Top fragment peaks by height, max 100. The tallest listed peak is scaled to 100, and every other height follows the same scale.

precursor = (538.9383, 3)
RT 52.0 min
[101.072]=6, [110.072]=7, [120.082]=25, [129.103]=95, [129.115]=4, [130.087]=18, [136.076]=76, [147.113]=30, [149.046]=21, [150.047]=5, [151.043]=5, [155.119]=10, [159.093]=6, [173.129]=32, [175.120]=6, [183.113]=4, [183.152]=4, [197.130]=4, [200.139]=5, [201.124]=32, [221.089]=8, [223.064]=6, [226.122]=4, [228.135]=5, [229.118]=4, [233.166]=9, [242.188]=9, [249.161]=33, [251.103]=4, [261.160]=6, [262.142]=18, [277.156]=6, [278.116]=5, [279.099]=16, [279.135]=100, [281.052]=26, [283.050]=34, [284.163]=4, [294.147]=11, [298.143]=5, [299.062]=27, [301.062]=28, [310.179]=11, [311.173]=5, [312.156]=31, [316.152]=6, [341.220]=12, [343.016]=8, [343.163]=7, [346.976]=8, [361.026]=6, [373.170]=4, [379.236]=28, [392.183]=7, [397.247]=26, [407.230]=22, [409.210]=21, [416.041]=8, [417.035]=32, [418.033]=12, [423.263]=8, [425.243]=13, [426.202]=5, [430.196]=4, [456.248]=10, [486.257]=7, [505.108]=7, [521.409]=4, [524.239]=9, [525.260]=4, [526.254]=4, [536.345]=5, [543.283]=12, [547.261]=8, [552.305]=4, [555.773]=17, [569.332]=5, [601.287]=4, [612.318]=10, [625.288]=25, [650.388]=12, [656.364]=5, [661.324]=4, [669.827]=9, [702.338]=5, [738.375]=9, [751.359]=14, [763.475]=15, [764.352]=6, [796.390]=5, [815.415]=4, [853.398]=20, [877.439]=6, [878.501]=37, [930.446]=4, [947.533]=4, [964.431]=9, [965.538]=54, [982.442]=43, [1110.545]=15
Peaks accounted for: [(147.113, "y(1) +K"), (262.142, "y(2) +D"), (409.210, "y(3) +F"), (524.239, "y(4) +D"), (625.288, "y(5) +T"), (738.375, "y(6) +I"), (853.398, "y(7) +D"), (982.442, "y(8) +E"), (1110.545, "y(9) +K"), (555.773, "y(9)(2+)"), (612.318, "y(10)(2+) +L"), (669.827, "y(11)(2+) +D"), (751.359, "y(12)(2+) +Y"), (277.156, "b(2) +IY"), (392.183, "b(3) +D"), (877.439, "b(7)"), (129.103, "y(1)-H2O"), (130.087, "y(1)-NH3"), (964.431, "y(8)-H2O"), (547.261, "y(9)-NH3(2+)"), (661.324, "y(11)-NH3(2+)"), (249.161, "a(2)"), (486.257, "int(DLKE)"), (120.082, "immonium F"), (136.076, "immonium Y")]
ID: IYDLKEDITDFDK
P(correct): 0.99
Alternatives: none
Formula: C73H111N15O26
Calculated monoisotopic mass: 1613.7825 Da
Source protein: Altered inheritance of mitochondria protein 9, mitochondrial (AIM9, P40053)
Position in protein: 461-473
Taxon: Saccharomyces cerevisiae
Likely interfering peptide: LSDLNLLYK (2+), giving b(2) 201.124, y(2) 310.179, b(3) 316.152, y(3) 423.263, y(4) 536.345, b(5) 543.283, y(5) 650.388, b(6) 656.364, y(6) 763.475, y(7) 878.501, y(8) 965.538

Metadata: Organism(s): Saccharomyces cerevisiae. Conditions of this sample: material: mitochondria; genotype: wild type; method: Orbitrap Exploris 480, DDA positive mode. Protease for the digest: trypsin. Note that fragmentation was by HCD.